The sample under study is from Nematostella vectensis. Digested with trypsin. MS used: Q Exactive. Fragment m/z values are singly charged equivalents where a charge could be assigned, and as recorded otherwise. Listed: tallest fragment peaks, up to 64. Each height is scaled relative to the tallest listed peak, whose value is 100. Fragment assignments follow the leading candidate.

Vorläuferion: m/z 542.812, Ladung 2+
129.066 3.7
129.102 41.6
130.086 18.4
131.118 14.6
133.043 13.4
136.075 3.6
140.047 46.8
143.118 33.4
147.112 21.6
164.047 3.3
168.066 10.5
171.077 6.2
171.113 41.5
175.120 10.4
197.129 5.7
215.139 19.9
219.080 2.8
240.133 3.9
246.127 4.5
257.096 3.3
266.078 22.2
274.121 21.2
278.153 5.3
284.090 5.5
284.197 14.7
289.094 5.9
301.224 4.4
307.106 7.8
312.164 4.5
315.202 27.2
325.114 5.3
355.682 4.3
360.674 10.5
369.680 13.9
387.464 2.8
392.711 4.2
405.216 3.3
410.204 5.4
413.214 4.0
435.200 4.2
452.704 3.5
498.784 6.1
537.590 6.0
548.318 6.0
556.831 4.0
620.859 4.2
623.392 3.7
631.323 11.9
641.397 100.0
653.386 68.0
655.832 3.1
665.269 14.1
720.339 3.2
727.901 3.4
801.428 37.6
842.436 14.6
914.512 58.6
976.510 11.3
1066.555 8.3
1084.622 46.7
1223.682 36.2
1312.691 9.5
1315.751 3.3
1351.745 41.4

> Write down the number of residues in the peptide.
10 residues.

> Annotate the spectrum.
y1+ +K at 147.112, y3+ +PA at 315.202, y6+ +PTK at 641.397, y7+ +C[Carbamidomethyl] at 801.428, y8+ +L at 914.512, b2+ +AV at 171.113, b3+ +L at 284.197, y1-H2O+ at 129.102, y1-NH3+ at 130.086, y6-H2O+ at 623.392, y9-NH3++ at 498.784, a2+ at 143.118, prec+ at 1084.622, imm. C(cam) at 133.043

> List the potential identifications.
  AVLC[Carbamidomethyl]PTKPAK [almost certain, 98%]

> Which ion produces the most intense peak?
m/z: 641.397 | Ion: y6+ | Description: the last 6 residues (PTKPAK), charge 1+